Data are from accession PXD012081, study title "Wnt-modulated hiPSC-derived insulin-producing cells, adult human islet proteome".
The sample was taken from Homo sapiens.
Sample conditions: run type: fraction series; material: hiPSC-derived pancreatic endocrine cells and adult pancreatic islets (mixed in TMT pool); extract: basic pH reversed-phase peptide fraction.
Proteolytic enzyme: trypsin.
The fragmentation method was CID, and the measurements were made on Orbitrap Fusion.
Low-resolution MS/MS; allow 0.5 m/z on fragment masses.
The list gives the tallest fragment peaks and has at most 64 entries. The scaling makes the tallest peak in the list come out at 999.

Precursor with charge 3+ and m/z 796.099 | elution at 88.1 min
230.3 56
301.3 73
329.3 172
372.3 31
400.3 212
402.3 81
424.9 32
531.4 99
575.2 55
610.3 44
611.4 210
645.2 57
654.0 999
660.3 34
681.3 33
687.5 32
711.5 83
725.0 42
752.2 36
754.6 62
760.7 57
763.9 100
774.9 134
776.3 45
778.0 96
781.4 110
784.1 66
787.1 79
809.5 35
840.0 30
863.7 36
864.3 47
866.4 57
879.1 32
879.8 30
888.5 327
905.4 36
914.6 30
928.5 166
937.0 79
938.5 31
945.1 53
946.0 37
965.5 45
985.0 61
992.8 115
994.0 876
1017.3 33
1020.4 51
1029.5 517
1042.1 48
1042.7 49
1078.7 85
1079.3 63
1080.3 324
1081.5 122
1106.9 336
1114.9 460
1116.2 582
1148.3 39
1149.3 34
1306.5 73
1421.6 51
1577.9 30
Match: [TMT6plex]-VAPNPTGVDSAMK[TMT6plex]EEVQR (confidence 0.99)
Modifications: a TMT 6/10/11-plex tag on the N-terminus and a TMT 6/10/11-plex tag on K13 | Monoisotopic mass: 2385.2728 Da | Backbone bonds with an ion: 12 of 17 | Protein match: Epidermal growth factor-like protein 7 (EGFL7, Q9UHF1) | Location: 185-202 | Protein's organism: Homo sapiens | Neutral mass: 2385.275 Da | Order not shown by the fragments: P3-N4, G7-V8, S10-K13
Identified fragments: 654.0 -> y9^2; 994.0 -> y16^2; 1029.5 -> y17^2; 1106.9 -> b17^2; 888.5 -> y14^2; 400.3 -> b2; 611.4 -> b4; 329.3 -> b1; 928.5 -> b14^2; 531.4 -> y4; 711.5 -> y10^2; 402.3 -> y3; 301.3 -> a1; 1421.6 -> y10; 1042.7 -> b16^2; 864.3 -> b13^2; 965.5 -> b8; 809.5 -> b6; 660.3 -> y5; 372.3 -> a2; 840.0 -> y13^2; 1577.9 -> y12